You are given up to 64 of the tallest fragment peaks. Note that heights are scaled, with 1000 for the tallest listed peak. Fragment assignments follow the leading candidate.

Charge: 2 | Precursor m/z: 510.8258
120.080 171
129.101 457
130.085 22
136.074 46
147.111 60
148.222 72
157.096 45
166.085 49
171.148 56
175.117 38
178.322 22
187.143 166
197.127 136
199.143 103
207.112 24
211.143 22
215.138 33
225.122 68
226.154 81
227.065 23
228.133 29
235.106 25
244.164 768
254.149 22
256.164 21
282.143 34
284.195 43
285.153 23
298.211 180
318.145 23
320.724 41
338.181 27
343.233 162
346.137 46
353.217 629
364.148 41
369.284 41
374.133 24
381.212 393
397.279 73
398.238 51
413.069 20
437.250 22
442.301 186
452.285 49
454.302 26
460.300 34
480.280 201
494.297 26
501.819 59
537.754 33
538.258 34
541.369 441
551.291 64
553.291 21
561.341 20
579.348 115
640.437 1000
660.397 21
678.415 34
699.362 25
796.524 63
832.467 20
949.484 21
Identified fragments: y1-H2O = 129.101, y1-NH3 = 130.085, y1 = 147.111, internal GV = 157.096, internal VV-CO = 171.148, a2 = 197.127, internal VV = 199.143, b2-H2O = 207.112, b2 = 225.122, y2-H2O = 226.154, y2 = 244.164, a3 = 254.149, internal GVV = 256.164, b3 = 282.143, internal VVV = 298.211, y6++ = 320.724, y3 = 343.233, a4 = 353.217, b4 = 381.212, internal VVVV = 397.279, y4 = 442.301, a5 = 452.285, b5 = 480.280, p-H2O++ = 501.819, y5 = 541.369, b6-H2O = 561.341, b6 = 579.348, y6 = 640.437, b7 = 678.415, y8 = 796.524
Proposed sequence: [Glu->pyro-Glu]-EIGVVVVVPK
Reliability: more likely than not, 75%
Could also be: anything else [less likely, 25%]

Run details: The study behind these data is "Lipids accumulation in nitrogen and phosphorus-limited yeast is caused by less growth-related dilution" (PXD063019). Species listed for the study: Yarrowia lipolytica and Rhodotorula toruloides. The digestion used trypsin. Fragmented by HCD.